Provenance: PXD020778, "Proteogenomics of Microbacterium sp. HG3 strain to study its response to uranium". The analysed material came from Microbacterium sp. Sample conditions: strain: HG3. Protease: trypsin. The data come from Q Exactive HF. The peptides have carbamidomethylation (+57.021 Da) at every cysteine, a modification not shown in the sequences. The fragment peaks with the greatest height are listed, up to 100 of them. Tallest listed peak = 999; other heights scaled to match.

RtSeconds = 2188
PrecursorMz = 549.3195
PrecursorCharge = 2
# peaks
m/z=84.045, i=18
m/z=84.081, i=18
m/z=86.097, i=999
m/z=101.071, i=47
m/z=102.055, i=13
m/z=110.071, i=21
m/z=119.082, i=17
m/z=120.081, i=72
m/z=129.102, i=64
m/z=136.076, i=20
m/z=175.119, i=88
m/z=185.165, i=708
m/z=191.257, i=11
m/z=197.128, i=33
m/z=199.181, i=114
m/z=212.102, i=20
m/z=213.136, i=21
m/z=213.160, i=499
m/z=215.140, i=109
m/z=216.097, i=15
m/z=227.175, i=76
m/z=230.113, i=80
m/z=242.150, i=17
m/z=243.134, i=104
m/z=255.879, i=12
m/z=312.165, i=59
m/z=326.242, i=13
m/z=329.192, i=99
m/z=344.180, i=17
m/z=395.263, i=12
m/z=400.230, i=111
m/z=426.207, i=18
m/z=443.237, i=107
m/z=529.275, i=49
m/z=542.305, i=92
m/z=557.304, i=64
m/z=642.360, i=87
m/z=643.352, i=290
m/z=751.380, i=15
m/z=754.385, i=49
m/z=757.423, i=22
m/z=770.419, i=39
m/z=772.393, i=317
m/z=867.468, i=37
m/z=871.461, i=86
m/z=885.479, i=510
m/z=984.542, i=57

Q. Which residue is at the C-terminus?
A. Residue: arginine (R).

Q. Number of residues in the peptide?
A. It has 10 residues.

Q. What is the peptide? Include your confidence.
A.
  IVIETVNPGR - confident

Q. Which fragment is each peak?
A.
175.119,y1
329.192,y3
443.237,y4
542.305,y5
643.352,y6
772.393,y7
885.479,y8
984.542,y9
213.160,b2
326.242,b3
312.165,y3-17
426.207,y4-17
754.385,y7-18
867.468,y8-18
185.165,a2
212.102,int(NP)
215.140,int(IE-28)
243.134,int(IE)
344.180,int(IET)
84.045,imm. E-18
86.097,imm. L/I
102.055,imm. E